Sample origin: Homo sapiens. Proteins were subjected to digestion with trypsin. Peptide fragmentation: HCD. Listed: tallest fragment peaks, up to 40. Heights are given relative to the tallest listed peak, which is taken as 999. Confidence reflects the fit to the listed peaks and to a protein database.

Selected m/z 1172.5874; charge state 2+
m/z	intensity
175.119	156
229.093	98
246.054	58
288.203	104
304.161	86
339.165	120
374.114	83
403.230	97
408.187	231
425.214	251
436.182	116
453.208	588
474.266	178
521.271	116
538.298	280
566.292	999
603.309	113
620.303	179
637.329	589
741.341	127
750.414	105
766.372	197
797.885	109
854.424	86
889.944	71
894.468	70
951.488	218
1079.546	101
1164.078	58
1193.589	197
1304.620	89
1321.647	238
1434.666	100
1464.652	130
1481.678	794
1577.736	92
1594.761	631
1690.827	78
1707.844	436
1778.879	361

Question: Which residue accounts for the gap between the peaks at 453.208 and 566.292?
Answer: Difference 113.084, in line with leucine or isoleucine (L/I) (residue mass 113.084).

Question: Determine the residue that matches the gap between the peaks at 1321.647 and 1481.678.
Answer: The distance between the peaks is 160.031, which fits the residue mass of cysteine (C) with carbamidomethylation, 160.031.

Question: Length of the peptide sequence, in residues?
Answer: Peptide length = 20 residues.

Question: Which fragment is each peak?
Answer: 175.119 is y1 +R, 304.161 is y2 +E, 403.230 is y3 +V, 474.266 is y4 +A, 603.309 is y5 +E, 766.372 is y6 +Y, 894.468 is y7 +K, 951.488 is y8 +G, 1079.546 is y9 +Q, 1193.589 is y10 +N, 1321.647 is y11 +Q, 1481.678 is y12 +C[Carbamidomethyl], 741.341 is y12 2+, 1594.761 is y13 +L, 797.885 is y13 2+, 1707.844 is y14 +L, 854.424 is y14 2+, 1778.879 is y15 +A, 889.944 is y15 2+, 339.165 is b3 +[Gln->pyro-Glu]-QLN, 453.208 is b4 +N, 566.292 is b5 +L, 637.329 is b6 +A, 750.414 is b7 +L, 1304.620 is y11-NH3, 1464.652 is y12-NH3, 1577.736 is y13-NH3, 1690.827 is y14-NH3, 436.182 is b4-NH3, 620.303 is b6-NH3, 425.214 is a4, 538.298 is a5, 1164.078 is parent-NH3 2+, 229.093 is int NN

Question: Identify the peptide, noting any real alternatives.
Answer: [Gln->pyro-Glu]-QLNNLALLC[Carbamidomethyl]QNQGKYEAVER, 99%

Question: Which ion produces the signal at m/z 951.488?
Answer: m/z 951.488 is labelled y8, which refers to the last 8 residues (GKYEAVER), charge 1+.